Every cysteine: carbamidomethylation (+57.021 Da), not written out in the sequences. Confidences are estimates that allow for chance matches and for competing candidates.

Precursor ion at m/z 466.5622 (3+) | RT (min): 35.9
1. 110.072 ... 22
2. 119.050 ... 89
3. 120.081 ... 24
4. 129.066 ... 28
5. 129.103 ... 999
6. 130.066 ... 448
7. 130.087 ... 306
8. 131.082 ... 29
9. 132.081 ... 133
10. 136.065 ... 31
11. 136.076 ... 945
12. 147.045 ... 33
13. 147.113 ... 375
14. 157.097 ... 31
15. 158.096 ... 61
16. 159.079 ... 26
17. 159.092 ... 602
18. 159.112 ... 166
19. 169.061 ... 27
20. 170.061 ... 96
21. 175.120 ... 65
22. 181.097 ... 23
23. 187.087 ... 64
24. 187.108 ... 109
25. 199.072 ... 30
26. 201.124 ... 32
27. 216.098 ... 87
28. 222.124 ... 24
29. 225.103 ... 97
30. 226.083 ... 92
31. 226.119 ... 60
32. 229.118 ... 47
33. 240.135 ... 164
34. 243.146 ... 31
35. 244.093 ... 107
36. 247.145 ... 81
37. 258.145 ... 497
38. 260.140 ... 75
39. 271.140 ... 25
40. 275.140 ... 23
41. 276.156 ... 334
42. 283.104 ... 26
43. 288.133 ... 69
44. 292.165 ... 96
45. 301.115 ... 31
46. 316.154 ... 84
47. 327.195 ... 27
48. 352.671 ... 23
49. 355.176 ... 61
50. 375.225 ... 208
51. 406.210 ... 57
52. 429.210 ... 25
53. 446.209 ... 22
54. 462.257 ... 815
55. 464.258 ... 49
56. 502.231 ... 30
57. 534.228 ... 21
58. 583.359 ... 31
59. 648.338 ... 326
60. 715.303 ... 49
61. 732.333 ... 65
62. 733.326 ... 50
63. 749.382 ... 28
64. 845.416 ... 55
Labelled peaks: 147.113 -> y1; 276.156 -> y2; 375.225 -> y3; 462.257 -> y4; 648.338 -> y5; 749.382 -> y6; 292.165 -> b2; 406.210 -> b3; 129.103 -> y1-H2O; 130.087 -> y1-NH3; 258.145 -> y2-H2O; 130.066 -> y2-NH3^2; 316.154 -> y5-NH3^2; 845.416 -> y8-H2O; 275.140 -> b2-NH3; 732.333 -> b7-H2O; 733.326 -> b7-NH3; 159.112 -> SV-CO internal; 187.108 -> SV internal; 201.124 -> VE-CO internal; 216.098 -> GGT internal; 226.083 -> NE-H2O internal; 229.118 -> VE internal; 243.146 -> KN internal; 244.093 -> NE internal; 260.140 -> TW-CO internal; 283.104 -> NEG-H2O internal; 288.133 -> TW internal; 301.115 -> NEG internal; 429.210 -> KNEG internal; 502.231 -> WSVE internal; 136.076 -> imm(Y); 159.092 -> imm(W)
Top hit: YKNEGGTWSVEK
Probability correct: 0.99
Modifications: none
Elemental formula: C62H92N16O21
Theoretical neutral mass: 1396.6623 Da
Share of listed intensity explained: 82%
Cleavages seen: 8 of 11
Source protein: Methanethiol oxidase (SELENBP1, Q13228)
Position in protein: 278-289
Organism: Homo sapiens
Stretches of unproven order: Y1-K2, E4-G6

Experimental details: Origin (species): Homo sapiens. These are HCD spectra.